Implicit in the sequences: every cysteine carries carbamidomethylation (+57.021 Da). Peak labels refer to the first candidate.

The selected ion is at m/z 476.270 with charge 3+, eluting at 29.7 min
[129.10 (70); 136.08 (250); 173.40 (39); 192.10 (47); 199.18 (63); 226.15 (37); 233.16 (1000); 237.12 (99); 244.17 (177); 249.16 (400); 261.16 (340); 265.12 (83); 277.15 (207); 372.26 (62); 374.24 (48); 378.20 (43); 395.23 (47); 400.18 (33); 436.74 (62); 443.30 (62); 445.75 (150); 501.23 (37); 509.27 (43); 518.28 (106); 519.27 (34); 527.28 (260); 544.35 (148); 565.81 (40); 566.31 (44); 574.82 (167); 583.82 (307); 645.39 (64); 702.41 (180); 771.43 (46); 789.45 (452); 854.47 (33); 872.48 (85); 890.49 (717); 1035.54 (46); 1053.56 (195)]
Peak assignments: 244.17 is y2 | 372.26 is y3 | 443.30 is y4 | 544.35 is y5 | 645.39 is y6 | 702.41 is y7 | 789.45 is y8 | 395.23 is y8++ | 890.49 is y9 | 445.75 is y9++ | 1053.56 is y10 | 527.28 is y10++ | 583.82 is y11++ | 261.16 is b2 | 374.24 is b3 | 129.10 is y1-H2O | 226.15 is y2-H2O | 771.43 is y8-H2O | 872.48 is y9-H2O | 436.74 is y9-H2O++ | 1035.54 is y10-H2O | 518.28 is y10-H2O++ | 574.82 is y11-H2O++ | 233.16 is a2 | 237.12 is int(YT-CO) | 249.16 is int(IY-CO) | 265.12 is int(YT) | 277.15 is int(IY) | 378.20 is int(IYT) | 136.08 is Y immonium
Candidate: FIIYTSGTTAKPK (0.99)
Modifications: none
Molecular formula: C67H107N15O19
Monoisotopic mass: 1425.7868 Da
Cleavages seen: 10 of 12
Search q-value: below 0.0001
Species: Ferrimicrobium acidiphilum
Precursor neutral mass: 1425.788 Da
Cleavage: one end was not made by the enzyme
Order taken from the database: F1-I2, P12-K13

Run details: The sample is from Ferrimicrobium acidiphilum DSM 19497. Experimental condition: strain: DSM 19497; material: cells. Enzymatic digestion was performed using trypsin. The peptide ions were fragmented by HCD; the mass spectrometer was Orbitrap Fusion.